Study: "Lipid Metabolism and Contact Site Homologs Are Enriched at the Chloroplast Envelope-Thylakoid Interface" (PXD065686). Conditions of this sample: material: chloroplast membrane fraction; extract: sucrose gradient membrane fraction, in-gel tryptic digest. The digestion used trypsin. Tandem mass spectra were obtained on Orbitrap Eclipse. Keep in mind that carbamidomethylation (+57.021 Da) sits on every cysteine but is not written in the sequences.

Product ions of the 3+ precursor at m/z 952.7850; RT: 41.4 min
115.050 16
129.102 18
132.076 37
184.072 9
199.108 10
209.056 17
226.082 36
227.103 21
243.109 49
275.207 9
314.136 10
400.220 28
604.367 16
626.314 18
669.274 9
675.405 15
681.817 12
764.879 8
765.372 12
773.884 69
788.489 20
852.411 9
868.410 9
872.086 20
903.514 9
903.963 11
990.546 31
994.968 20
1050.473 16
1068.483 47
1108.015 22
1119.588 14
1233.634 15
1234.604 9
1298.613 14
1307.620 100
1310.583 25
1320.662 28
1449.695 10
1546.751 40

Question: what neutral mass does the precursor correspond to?
2855.333 Da, from (m/z − 1.00728) × 3.

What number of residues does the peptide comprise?
The peptide has 26 residues.

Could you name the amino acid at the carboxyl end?
K = lysine.

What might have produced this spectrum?
  NQPSSKPEPESEPESNESDLASELKK (prob. 99%)

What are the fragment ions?
y24++ (1307.620) | y14++ (773.884) | b2 (243.109) | y14 (1546.751) | b2-NH3 (226.082) | y9 (990.546) | internal-PSSK (400.220) | y12 (1320.662) | b12 (1310.583) | y20++ (1108.015) | internal-PE (227.103) | y24+++ (872.086) | y18++ (994.968) | y7 (788.489) | y1-H2O (129.102) | internal-PSSKPE (626.314) | y19-H2O++ (1050.473) | y5 (604.367) | y11 (1233.634) | y6 (675.405) | y10 (1119.588) | y24-H2O++ (1298.613) | y14-NH3++ (765.372) | internal-PES (314.136) | internal-PE-CO (199.108) | y13 (1449.695) | y8 (903.514) | y2 (275.207) | b8 (868.410) | internal-PEPESE (669.274) | y14-H2O++ (764.879)